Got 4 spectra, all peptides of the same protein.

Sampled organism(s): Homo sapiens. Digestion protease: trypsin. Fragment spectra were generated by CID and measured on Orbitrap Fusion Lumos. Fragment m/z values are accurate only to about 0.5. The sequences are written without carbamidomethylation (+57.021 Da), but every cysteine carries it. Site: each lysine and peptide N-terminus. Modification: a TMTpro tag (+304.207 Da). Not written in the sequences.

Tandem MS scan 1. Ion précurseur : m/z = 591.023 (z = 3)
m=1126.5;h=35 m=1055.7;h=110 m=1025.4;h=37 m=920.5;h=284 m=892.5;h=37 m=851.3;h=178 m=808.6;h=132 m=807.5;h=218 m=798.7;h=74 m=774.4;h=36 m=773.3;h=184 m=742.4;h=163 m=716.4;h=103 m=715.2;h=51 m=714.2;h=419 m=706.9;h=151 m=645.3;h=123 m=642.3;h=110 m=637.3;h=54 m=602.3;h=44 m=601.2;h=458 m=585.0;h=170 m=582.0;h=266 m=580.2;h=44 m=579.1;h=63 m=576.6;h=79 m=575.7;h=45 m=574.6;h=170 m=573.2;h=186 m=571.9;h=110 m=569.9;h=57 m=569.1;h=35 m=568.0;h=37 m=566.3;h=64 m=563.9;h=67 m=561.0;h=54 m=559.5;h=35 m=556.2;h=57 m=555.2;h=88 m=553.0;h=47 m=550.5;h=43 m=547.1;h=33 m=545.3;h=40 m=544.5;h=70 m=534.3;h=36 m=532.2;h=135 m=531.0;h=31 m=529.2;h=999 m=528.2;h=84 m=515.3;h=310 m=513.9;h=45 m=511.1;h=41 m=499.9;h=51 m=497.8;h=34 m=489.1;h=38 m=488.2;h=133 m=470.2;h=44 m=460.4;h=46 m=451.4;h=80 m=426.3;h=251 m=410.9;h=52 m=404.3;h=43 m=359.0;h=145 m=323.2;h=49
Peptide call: VQLAGFHILEALR
Conf.: secure
Peaks accounted for: 359.0 [y3], 404.3 [b1], 426.3 [y7 2+], 470.2 [y4-H2O], 488.2 [y4], 489.1 [y4 isotope], 499.9 [y8 2+], 528.2 [y9 2+], 529.2 [b7 2+], 532.2 [b2], 555.2 [y10-NH3 2+ or y10-H2O 2+], 563.9 [y10 2+], 585.0 [parent-H2O 3+], 601.2 [y5], 602.3 [y5 isotope], 642.3 [b9 2+], 645.3 [b3], 706.9 [b10 2+], 714.2 [y6], 715.2 [y6 isotope], 716.4 [b4], 742.4 [b11 2+], 773.3 [b5], 774.4 [b5 isotope], 851.3 [y7], 920.5 [b6], 1126.5 [y10]

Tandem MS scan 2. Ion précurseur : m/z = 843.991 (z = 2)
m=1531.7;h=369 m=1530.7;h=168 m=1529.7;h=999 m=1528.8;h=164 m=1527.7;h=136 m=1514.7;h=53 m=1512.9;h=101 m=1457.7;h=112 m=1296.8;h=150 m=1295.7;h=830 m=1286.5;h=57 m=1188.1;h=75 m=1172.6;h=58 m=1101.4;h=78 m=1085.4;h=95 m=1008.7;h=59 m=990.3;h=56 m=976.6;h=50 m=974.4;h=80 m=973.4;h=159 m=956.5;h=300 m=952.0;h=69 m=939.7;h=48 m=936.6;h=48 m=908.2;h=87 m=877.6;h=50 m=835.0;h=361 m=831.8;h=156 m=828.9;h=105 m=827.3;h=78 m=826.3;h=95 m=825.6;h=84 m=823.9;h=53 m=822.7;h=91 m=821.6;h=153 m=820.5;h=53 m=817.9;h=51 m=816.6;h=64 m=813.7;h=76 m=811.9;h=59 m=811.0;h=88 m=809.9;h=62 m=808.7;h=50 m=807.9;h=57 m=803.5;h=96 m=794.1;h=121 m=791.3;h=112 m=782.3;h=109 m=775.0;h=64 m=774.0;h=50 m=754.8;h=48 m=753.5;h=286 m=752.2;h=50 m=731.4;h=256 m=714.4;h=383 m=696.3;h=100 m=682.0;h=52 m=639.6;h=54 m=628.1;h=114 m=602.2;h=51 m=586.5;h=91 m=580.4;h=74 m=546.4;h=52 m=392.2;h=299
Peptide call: SPLEIEGAAGGLLR
Conf.: secure
Peaks accounted for: 392.2 [b1], 586.5 [y6], 696.3 [y8-H2O], 714.4 [y8], 731.4 [b4], 835.0 [parent-H2O 2+], 956.5 [y10], 973.4 [b6], 974.4 [b6 isotope], 1172.6 [b9], 1286.5 [b11], 1295.7 [y13], 1296.8 [y13 isotope], 1512.9 [b13]

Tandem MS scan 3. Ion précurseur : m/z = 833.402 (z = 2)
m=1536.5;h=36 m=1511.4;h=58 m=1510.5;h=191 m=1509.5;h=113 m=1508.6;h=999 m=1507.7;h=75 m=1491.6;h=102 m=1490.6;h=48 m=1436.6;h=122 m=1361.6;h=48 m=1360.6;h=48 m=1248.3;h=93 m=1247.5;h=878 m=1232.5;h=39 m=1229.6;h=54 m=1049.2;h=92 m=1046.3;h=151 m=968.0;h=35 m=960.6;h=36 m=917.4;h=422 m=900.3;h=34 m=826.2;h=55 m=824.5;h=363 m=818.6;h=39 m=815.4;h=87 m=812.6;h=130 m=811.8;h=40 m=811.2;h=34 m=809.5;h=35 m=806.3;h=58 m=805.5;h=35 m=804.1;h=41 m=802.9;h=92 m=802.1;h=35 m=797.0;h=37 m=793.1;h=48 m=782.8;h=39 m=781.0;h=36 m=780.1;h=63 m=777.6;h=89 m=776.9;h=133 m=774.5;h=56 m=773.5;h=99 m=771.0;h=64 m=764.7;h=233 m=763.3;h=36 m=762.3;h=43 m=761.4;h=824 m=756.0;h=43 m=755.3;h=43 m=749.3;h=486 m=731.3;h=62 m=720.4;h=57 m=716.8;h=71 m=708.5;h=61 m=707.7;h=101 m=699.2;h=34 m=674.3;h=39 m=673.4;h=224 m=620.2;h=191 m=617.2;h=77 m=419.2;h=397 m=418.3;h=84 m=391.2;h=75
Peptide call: NPTGGADEWQMR
Conf.: secure
Peaks accounted for: 391.2 [a1], 419.2 [b1], 617.2 [b3], 620.2 [y4], 674.3 [b4], 749.3 [y5], 824.5 [parent-H2O 2+], 900.3 [b7-NH3], 917.4 [b7], 1046.3 [b8], 1049.2 [y9], 1232.5 [b9], 1247.5 [y11], 1248.3 [y11 isotope], 1360.6 [b10], 1361.6 [b10 isotope], 1491.6 [b11]

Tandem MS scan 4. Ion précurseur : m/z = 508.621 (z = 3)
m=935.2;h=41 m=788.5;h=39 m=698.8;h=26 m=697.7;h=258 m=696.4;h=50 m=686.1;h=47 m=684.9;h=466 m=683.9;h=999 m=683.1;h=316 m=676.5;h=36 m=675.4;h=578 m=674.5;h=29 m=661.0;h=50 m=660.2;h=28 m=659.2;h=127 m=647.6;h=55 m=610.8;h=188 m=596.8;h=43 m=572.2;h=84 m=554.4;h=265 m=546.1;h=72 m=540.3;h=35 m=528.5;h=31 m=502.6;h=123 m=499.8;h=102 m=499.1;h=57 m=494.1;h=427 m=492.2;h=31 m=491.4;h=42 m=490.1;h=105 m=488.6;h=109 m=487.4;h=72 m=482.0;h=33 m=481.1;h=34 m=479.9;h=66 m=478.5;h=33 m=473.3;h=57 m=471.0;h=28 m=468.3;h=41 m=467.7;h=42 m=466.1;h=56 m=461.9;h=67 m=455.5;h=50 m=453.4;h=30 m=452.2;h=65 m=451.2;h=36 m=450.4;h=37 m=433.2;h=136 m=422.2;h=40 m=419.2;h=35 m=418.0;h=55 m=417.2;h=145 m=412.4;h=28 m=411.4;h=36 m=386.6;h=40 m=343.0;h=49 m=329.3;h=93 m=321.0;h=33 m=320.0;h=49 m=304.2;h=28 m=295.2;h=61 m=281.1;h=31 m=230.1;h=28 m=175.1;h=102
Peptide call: QRFELEIER
Conf.: secure
Peaks accounted for: 175.1 [y1], 304.2 [y2], 417.2 [y3], 418.0 [y3 isotope], 433.2 [b1], 468.3 [y7 2+], 490.1 [b5 2+], 502.6 [parent-H2O 3+], 554.4 [b6 2+], 572.2 [b2-NH3], 610.8 [b7 2+], 659.2 [y5], 660.2 [y5 isotope], 675.4 [b8 2+], 788.5 [y6]

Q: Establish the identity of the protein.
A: Unconventional myosin-XVIIIb (MYO18B, Q8IUG5).